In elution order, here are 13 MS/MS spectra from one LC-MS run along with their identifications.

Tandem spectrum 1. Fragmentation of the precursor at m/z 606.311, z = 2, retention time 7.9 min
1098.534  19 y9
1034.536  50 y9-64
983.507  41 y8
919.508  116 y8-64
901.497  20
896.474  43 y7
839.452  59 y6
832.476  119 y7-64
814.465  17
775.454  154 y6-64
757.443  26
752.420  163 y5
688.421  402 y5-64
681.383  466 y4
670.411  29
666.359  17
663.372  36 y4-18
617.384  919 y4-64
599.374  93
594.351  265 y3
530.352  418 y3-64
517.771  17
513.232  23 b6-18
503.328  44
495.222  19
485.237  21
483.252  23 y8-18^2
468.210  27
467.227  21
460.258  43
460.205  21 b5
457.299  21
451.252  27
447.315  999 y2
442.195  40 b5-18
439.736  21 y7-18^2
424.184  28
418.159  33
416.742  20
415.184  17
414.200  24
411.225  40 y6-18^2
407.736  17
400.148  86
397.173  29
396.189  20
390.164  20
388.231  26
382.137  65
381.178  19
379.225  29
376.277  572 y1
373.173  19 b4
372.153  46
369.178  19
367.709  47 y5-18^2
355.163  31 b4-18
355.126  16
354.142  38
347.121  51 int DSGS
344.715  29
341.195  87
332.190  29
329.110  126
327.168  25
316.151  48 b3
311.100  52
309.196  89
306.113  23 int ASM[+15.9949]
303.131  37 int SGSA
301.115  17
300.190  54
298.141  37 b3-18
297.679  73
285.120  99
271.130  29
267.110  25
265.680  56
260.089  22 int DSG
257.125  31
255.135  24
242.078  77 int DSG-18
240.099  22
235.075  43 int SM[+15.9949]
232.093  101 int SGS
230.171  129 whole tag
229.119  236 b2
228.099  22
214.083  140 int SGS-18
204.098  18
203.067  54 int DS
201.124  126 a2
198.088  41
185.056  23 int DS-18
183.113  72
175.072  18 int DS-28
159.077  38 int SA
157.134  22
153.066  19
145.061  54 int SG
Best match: LDSGSASM[+15.9949]AK[+229.1629]
Probability correct: 99%
Not ruled out: none found
Molecular formula: C46[13C]4H87N12[15N]O19S; Intensity explained: 76%; Organism: Mus musculus

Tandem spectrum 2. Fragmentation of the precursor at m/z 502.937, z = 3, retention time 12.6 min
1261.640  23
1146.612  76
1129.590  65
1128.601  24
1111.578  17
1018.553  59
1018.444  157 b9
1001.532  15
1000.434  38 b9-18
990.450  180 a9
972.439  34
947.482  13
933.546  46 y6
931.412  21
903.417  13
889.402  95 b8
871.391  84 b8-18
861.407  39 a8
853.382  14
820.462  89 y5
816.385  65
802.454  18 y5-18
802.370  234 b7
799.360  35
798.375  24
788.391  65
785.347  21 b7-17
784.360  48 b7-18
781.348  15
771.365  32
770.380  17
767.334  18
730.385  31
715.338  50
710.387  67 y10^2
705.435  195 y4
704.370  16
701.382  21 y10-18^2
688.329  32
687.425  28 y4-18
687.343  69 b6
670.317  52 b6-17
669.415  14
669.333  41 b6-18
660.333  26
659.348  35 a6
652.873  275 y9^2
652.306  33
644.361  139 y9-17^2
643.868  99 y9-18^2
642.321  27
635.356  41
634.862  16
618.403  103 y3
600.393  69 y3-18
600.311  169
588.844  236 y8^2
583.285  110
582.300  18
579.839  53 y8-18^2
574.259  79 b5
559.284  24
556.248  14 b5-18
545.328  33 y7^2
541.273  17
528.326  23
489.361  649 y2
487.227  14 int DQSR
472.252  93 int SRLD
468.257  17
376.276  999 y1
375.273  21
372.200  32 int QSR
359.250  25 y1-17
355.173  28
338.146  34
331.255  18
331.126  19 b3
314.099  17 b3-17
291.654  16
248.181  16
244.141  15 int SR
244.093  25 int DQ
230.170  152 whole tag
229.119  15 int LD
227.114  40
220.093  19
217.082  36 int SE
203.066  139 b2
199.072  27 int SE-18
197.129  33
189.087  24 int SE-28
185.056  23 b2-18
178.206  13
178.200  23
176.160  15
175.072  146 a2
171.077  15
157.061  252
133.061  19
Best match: SDQSRLDSELK[+229.1629]
Probability correct: 99%
Not ruled out: none found
Molecular formula: C59[13C]4H108N17[15N]O24; Intensity explained: 73%; Organism: Homo sapiens

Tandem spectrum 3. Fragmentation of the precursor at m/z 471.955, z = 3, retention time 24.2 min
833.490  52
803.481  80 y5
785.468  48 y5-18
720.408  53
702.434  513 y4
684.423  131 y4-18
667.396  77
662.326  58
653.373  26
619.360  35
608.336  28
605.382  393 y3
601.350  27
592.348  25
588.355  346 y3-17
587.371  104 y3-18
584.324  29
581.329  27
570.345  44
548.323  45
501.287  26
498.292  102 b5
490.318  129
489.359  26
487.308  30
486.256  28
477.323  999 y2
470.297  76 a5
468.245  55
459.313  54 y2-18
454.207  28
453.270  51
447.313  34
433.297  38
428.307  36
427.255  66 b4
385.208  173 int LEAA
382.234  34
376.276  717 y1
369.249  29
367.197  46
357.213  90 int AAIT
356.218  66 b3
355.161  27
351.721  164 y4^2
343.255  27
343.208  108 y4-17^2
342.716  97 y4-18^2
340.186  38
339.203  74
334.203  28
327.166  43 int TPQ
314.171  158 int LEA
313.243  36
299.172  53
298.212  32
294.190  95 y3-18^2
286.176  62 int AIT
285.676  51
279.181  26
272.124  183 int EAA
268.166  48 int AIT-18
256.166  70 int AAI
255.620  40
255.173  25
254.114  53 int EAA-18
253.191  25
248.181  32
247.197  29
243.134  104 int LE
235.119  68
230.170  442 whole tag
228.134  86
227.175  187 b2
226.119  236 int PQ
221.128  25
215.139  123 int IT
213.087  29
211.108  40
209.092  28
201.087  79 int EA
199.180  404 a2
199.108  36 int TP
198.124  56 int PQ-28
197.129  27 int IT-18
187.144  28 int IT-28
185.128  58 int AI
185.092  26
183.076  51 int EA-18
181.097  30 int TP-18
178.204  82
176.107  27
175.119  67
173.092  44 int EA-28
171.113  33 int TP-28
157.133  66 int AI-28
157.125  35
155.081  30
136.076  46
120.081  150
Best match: LLEAAITPQTK[+229.1629]
Probability correct: 99%
Not ruled out: none found
Molecular formula: C61[13C]4H113N14[15N]O19; Intensity explained: 75%; Organism: Mus musculus

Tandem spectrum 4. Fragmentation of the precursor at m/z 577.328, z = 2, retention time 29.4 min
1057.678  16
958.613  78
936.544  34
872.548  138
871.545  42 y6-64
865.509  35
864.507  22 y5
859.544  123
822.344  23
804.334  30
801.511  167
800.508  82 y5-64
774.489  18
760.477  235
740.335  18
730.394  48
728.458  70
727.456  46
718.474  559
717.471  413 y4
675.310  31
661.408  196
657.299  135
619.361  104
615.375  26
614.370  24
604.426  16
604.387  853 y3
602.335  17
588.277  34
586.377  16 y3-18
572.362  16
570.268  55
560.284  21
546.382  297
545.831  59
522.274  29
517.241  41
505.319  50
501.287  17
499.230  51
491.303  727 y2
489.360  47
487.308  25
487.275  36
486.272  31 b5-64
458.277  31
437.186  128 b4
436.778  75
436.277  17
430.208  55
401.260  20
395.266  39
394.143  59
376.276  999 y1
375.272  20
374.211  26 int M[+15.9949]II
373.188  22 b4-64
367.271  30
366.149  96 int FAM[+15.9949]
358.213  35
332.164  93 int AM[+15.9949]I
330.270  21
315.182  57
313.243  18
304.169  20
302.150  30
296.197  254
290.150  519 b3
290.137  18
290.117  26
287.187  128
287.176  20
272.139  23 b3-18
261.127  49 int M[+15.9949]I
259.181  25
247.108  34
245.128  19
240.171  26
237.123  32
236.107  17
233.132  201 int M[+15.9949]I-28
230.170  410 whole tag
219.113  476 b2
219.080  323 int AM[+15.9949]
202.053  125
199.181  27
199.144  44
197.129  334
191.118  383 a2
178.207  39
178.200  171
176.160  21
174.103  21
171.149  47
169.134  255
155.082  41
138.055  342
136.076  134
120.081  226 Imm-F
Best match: AFAM[+15.9949]IIDK[+229.1629]
Probability correct: 99%
Not ruled out: none found
Molecular formula: C50[13C]4H89N10[15N]O14S; Intensity explained: 52%

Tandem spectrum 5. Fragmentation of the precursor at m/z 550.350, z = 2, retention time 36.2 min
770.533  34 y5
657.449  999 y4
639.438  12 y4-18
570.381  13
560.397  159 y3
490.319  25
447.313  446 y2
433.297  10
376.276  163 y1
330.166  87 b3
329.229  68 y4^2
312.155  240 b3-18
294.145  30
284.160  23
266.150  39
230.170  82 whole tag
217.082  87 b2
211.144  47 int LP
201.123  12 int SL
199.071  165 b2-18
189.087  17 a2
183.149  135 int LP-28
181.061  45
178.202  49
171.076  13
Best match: ESLLPIAK[+229.1629]
Probability correct: 99%
Not ruled out: none found
Molecular formula: C48[13C]4H91N10[15N]O14; Intensity explained: 92%; Organism: Mus musculus

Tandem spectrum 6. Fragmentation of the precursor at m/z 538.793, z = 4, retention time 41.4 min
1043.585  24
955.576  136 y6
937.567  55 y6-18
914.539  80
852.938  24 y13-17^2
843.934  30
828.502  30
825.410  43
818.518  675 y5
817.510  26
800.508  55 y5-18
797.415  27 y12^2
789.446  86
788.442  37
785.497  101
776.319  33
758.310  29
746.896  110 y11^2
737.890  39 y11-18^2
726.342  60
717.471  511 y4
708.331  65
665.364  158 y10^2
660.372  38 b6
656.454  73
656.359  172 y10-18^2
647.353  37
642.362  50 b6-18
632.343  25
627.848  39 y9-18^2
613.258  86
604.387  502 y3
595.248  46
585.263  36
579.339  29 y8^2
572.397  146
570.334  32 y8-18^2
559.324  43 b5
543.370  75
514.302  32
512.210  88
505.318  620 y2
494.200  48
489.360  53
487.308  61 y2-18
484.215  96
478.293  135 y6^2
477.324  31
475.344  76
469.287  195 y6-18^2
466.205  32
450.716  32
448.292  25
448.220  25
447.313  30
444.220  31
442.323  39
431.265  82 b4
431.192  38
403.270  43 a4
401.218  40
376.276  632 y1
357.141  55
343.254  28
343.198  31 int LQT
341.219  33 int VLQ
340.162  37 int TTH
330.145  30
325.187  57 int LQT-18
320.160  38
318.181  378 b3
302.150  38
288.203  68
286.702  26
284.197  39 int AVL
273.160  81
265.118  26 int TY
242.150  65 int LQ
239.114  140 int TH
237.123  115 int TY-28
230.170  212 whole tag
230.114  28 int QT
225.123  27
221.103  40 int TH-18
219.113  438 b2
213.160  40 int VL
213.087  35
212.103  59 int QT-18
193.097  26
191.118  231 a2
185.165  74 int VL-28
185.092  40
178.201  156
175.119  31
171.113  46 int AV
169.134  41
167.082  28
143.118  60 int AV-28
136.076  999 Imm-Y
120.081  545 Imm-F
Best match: FAVLQTYGDTTHTLVEK[+229.1629]
Probability correct: 99%
Not ruled out: none found
Molecular formula: C95[13C]4H155N22[15N]O30; Intensity explained: 76%; Organism: Mus musculus

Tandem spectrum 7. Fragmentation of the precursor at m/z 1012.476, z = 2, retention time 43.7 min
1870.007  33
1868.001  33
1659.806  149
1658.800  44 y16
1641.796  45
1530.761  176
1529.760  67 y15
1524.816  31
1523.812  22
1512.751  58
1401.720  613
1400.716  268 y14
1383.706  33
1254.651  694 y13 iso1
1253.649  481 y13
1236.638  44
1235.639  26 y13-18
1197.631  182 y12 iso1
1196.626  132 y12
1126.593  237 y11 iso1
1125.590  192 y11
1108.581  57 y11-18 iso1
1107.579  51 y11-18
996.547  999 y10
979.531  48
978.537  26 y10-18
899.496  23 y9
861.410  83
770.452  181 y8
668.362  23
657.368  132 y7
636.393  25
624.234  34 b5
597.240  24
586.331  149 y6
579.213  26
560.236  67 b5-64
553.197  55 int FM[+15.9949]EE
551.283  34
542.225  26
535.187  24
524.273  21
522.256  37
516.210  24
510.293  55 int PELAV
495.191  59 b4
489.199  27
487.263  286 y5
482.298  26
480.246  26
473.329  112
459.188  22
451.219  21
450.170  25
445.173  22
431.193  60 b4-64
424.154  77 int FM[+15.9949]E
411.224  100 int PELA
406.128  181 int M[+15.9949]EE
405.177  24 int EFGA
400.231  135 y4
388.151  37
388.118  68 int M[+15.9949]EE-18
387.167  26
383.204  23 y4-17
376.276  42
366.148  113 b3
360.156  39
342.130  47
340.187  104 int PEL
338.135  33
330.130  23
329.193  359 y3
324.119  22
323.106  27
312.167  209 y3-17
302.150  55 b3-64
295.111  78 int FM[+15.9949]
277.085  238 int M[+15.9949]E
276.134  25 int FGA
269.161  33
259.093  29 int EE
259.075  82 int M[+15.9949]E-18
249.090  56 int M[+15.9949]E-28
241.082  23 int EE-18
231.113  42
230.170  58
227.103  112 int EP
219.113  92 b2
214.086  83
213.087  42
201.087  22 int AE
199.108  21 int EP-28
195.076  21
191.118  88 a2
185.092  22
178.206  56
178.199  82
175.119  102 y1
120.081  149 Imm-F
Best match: AFM[+15.9949]EEFGAEPELAVSAPGR
Probability correct: 99%
Not ruled out: none found
Molecular formula: C89H134N22O30S; Intensity explained: 73%; Organism: Mus musculus

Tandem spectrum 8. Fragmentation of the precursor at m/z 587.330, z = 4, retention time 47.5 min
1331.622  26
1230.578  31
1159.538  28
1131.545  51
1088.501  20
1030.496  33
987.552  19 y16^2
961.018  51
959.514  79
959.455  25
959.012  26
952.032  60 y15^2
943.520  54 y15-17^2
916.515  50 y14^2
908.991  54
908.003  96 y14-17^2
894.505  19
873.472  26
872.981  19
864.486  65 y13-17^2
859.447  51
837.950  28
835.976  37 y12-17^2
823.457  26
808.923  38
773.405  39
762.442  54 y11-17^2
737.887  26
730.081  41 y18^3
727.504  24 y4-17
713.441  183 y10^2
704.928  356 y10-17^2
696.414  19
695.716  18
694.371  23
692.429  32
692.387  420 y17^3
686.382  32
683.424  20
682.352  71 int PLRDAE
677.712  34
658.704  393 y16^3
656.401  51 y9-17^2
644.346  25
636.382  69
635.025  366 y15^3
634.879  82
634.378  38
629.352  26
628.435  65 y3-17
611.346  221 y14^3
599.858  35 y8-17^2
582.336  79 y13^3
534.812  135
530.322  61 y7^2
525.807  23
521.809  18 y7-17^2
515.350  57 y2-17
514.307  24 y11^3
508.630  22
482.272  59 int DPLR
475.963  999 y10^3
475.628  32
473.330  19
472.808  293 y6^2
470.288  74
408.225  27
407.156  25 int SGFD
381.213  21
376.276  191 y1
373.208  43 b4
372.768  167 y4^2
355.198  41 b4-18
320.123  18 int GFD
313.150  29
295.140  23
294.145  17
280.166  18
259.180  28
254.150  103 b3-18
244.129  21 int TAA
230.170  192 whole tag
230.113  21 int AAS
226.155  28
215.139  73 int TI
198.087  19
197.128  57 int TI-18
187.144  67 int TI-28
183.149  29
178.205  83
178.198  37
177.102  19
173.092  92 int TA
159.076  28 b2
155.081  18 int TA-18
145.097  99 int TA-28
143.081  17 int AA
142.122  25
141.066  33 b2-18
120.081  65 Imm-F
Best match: GTITAASGFDPLRDAEVLRK[+229.1629]
Probability correct: 99%
Not ruled out: none found
Molecular formula: C100[13C]4H173N28[15N]O32; Intensity explained: 75%; Organism: Mus musculus

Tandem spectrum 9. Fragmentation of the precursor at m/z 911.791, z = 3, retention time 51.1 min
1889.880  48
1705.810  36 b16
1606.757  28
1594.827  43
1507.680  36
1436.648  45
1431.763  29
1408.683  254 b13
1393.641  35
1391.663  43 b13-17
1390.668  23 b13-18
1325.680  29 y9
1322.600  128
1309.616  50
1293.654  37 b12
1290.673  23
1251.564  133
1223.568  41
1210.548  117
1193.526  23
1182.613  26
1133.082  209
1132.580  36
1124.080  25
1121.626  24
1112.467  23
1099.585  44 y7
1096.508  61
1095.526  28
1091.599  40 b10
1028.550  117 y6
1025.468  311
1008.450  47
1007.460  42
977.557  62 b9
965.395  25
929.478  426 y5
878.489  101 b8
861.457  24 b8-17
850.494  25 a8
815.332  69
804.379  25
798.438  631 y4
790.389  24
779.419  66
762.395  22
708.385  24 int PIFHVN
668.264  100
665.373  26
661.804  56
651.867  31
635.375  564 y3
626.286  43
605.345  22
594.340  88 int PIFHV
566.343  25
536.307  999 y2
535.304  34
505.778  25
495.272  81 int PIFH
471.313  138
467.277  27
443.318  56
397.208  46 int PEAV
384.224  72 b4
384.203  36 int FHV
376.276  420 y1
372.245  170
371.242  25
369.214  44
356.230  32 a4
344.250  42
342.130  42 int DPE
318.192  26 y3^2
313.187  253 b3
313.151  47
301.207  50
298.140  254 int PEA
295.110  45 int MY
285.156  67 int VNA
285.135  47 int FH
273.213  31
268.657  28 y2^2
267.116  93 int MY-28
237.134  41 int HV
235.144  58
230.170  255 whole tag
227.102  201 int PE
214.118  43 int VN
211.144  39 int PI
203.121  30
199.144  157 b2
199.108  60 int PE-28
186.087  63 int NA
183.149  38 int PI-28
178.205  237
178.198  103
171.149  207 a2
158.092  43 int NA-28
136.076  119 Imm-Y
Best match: VVNAPIFHVNSDDPEAVMYVC[+57.0215]K[+229.1629]
Probability correct: 99%
Not ruled out: none found
Molecular formula: C119[13C]4H190N29[15N]O36S2; Intensity explained: 66%; Organism: Mus musculus

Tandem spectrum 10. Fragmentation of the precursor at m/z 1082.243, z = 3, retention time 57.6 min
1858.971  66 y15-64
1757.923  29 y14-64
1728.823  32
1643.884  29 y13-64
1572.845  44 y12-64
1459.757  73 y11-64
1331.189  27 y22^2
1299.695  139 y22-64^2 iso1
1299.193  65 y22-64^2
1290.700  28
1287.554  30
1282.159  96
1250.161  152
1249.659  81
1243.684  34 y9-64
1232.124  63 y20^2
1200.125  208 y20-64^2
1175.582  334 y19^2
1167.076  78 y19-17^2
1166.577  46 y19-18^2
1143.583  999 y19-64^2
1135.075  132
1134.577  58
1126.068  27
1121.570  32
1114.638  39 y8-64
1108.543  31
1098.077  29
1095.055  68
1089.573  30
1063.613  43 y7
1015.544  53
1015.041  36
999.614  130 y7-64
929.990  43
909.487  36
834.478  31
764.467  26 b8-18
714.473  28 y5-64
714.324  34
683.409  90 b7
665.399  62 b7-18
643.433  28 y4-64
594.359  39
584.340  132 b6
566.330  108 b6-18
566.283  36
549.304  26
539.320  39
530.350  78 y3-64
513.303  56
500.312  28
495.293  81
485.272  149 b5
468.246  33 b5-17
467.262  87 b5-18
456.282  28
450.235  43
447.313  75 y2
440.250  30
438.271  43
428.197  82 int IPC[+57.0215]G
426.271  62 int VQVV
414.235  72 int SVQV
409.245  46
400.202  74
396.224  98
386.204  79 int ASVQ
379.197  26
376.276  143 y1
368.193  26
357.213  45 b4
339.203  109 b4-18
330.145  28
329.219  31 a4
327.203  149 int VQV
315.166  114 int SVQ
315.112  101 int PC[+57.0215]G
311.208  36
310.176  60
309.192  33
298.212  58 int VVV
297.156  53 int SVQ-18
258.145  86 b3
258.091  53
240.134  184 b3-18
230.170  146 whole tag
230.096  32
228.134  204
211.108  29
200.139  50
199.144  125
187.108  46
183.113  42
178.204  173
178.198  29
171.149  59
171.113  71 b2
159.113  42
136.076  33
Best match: VASVQVVVIPC[+57.0215]GITNALSEEDREALM[+15.9949]AK[+229.1629]
Probability correct: 90%
Not ruled out: none found
Molecular formula: C136[13C]4H239N36[15N]O46S2; Intensity explained: 63%; Organism: Mus musculus

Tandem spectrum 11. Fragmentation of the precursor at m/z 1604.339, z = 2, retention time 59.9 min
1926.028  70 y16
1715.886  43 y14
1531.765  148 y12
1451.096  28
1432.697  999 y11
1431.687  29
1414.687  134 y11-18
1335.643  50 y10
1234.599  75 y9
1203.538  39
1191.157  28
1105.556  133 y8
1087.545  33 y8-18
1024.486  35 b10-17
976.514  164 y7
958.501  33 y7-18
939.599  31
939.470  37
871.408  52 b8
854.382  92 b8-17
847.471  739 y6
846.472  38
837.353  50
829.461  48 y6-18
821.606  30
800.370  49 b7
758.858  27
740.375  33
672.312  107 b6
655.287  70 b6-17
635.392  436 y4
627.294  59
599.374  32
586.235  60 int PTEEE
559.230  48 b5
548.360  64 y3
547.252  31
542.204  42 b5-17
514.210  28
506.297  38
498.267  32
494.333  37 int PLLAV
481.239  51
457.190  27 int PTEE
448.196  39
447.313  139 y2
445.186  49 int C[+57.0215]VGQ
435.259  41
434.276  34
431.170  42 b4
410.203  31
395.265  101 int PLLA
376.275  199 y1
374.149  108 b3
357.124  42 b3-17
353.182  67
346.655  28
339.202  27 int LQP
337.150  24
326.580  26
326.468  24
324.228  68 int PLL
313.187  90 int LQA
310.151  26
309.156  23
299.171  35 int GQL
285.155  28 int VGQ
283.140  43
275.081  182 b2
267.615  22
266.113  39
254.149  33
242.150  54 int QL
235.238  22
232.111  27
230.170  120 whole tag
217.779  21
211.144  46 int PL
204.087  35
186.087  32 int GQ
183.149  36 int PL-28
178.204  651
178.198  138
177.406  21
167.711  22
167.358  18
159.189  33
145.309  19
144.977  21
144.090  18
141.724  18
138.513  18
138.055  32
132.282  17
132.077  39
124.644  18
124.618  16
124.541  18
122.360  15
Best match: NC[+57.0215]VGQLQALGLQPLLAVPTEEEPDSTAK[+229.1629]
Probability correct: 99%
Not ruled out: none found
Molecular formula: C136[13C]4H232N35[15N]O47S; Intensity explained: 69%; Organism: Mus musculus

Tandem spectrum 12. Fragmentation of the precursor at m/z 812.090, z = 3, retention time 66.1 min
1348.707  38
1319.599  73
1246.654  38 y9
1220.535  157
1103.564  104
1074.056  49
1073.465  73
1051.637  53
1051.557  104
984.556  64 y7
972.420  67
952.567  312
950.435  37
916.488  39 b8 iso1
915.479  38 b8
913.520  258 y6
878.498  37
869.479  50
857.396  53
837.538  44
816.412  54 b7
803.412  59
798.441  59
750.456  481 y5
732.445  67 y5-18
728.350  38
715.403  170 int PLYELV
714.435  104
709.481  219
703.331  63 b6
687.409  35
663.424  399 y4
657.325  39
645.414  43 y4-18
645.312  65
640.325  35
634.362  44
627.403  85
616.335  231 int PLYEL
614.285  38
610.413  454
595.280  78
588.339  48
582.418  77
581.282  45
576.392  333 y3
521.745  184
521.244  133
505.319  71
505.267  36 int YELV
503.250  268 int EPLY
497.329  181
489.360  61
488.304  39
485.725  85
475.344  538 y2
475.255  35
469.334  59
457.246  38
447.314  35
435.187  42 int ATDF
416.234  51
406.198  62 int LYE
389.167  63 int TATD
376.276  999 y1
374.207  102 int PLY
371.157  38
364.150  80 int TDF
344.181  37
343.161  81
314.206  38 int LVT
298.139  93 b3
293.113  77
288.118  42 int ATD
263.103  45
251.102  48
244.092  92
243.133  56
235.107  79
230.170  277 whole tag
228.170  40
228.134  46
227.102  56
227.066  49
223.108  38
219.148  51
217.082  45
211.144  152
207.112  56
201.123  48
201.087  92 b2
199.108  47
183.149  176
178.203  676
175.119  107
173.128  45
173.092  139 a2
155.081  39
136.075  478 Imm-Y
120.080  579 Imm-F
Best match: AEPLYELVTATDFAYSSTVK[+229.1629]
Probability correct: 99%
Not ruled out: none found
Molecular formula: C109[13C]4H173N22[15N]O36; Intensity explained: 51%; Organism: Mus musculus

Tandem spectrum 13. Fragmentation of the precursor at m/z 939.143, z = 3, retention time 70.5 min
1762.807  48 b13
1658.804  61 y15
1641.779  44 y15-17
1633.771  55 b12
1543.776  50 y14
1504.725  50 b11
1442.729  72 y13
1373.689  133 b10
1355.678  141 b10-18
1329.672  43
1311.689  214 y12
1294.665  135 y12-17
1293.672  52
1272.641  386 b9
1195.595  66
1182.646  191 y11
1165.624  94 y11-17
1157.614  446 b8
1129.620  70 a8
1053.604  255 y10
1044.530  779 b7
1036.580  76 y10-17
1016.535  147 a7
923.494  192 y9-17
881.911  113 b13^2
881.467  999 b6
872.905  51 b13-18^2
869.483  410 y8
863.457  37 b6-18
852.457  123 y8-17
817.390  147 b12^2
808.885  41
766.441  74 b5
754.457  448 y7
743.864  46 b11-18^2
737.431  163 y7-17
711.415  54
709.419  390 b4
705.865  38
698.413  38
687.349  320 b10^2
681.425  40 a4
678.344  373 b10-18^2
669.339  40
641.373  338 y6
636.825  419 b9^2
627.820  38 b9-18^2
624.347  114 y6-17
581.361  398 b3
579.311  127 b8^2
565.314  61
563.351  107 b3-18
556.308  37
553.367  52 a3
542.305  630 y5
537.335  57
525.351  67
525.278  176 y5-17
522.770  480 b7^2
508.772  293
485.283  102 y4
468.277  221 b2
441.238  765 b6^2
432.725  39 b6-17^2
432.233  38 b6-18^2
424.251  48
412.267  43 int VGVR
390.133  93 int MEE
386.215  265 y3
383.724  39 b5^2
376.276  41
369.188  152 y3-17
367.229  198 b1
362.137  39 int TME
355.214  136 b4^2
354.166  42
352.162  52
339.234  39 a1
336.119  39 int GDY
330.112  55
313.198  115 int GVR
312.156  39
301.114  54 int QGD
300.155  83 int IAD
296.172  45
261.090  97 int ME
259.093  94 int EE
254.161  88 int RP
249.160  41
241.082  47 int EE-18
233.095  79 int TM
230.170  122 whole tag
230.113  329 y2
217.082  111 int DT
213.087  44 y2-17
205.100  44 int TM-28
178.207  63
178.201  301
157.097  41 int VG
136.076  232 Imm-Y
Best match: [+229.1629]-HTIQGDYIDTMEEIADLVGVRPN
Probability correct: 99%
Not ruled out: none found
Molecular formula: C119[13C]4H196N31[15N]O41S; Intensity explained: 90%; Organism: Mus musculus; Cleavage: one end was not made by the enzyme

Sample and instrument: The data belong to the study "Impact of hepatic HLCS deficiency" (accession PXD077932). Species: Mus musculus. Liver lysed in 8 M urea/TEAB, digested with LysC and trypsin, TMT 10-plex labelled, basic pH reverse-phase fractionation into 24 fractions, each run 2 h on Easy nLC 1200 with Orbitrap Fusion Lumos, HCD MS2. Recorded for this sample: run type: fraction series; material: liver; genotype: Hlcs floxed; time: 24 h fasted; tmt mix: eGFP-injected control and iCre-injected Hlcs liver knockout; fraction: 1. Enzyme: trypsin. Recorded with HCD fragmentation (instrument: Orbitrap Fusion Lumos).